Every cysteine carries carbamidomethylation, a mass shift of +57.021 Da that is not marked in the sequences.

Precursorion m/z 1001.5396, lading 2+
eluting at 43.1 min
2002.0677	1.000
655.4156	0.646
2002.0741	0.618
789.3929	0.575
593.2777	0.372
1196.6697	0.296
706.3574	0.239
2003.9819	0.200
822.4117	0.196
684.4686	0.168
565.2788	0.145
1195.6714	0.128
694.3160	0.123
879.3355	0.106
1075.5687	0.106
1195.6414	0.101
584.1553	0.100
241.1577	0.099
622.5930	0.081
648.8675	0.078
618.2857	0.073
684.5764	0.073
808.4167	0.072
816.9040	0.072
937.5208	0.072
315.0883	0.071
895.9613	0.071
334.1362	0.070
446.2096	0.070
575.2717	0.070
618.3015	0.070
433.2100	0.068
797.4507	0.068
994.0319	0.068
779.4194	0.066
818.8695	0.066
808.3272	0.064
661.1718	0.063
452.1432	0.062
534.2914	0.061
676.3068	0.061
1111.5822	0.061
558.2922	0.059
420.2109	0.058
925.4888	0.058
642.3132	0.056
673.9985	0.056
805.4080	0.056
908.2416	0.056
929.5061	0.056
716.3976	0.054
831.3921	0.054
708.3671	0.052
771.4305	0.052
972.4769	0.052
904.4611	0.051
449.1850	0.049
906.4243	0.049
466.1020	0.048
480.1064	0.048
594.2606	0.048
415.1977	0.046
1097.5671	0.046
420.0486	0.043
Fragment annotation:
ion	m/z
y6	655.4156
y12	1195.6714
y13(2+)	648.8675
b4	446.2096
b5	593.2777
b6	706.3574
b8	904.4611
b5-H2O	575.2717
b7-H2O	789.3929
a5	565.2788
precursor	2002.0741
Possible identities:
- IATCFITPLGSADPQAVIK - 90%
Mass error: +2.1 ppm
Explained intensity: 37%
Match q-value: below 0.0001
Protein: Ribosome-binding factor A (rbfA, Q57A99)
Location: 60-78
Precursor neutral mass: 2001.065 Da
Residues whose order the peaks leave open: I1-C4, L9-D13, P14-K19

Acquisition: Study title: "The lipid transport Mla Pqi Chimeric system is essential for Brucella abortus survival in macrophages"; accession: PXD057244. The sample originates from Brucella abortus. Recorded for this sample: material: cell lysate; extract: Strep-tag affinity pull-down of MpcA (MagStrep XT beads). Protein digestion was performed with trypsin. Recorded on timsTOF Pro.